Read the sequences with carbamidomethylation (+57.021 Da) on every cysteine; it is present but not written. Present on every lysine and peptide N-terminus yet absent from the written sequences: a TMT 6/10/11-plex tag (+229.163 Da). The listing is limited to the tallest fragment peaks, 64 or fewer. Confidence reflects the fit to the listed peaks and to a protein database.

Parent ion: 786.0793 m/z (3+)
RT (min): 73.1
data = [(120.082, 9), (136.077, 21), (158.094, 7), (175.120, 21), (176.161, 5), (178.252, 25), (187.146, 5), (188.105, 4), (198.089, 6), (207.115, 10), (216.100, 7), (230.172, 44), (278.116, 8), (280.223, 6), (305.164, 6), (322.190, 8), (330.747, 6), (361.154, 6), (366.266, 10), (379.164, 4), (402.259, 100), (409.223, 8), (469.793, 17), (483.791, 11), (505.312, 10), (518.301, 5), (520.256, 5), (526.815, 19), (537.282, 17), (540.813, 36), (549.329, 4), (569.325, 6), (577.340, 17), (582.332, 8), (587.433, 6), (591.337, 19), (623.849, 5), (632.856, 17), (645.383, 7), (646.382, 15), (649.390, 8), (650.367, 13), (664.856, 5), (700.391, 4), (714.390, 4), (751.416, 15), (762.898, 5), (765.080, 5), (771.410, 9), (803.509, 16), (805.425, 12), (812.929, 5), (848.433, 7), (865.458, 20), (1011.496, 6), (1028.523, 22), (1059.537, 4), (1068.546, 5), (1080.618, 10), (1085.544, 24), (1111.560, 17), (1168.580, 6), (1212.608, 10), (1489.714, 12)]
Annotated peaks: 175.120 = y1 +R, 322.190 = y2 +F, 409.223 = y3 +S, 537.282 = y4 +Q, 650.367 = y5 +I, 751.416 = y6 +T, 865.458 = y7 +N, 1028.523 = y8 +Y, 587.433 = b1 +K, 803.509 = b3 +TD, 402.259 = b3 2+, 483.791 = b4 2+ +Y, 1080.618 = b5 +N, 540.813 = b5 2+, 591.337 = b6 2+ +T, 664.856 = b7 2+ +M(+15.99), 158.094 = y1-NH3, 305.164 = y2-NH3, 520.256 = y4-NH3, 848.433 = y7-NH3, 1011.496 = y8-NH3, 1111.560 = y9-CH4SO, 1212.608 = y10-CH4SO, 1489.714 = y12-CH4SO, 582.332 = b6-H2O 2+, 188.105 = int NT-CO, 198.089 = int NT-H2O, 216.100 = int NT, 278.116 = int YN, 361.154 = int YNT-H2O, 379.164 = int YNT, 120.082 = imm F, 136.077 = imm Y, 230.172 = tag ion
Best candidate: KTDYNTM(+15.99)YNTIQSFR
Confidence: near certain, 99%
Close rivals: none
Formula: C98[13C]8H164N24[15N]2O32S | Calculated mass: 2355.1935 Da | Backbone bonds with an ion: 13 of 14 | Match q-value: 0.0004 | From protein: Flagellar hook-associated protein 2 (Dhaf_4166, B8FTT2) | Residues: 44-58 | Neutral mass: 2355.216 Da | Order taken from the database: T2-D3

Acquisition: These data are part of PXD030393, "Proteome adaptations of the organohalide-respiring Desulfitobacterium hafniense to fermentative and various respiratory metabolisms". The sample was obtained from Desulfitobacterium hafniense DCB-2. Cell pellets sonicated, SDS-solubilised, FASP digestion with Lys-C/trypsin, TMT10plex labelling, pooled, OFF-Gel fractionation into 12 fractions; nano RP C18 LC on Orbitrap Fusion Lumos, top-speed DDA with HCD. Proteins were subjected to digestion with trypsin. Acquisition details: instrument Orbitrap Fusion Lumos, fragmentation HCD.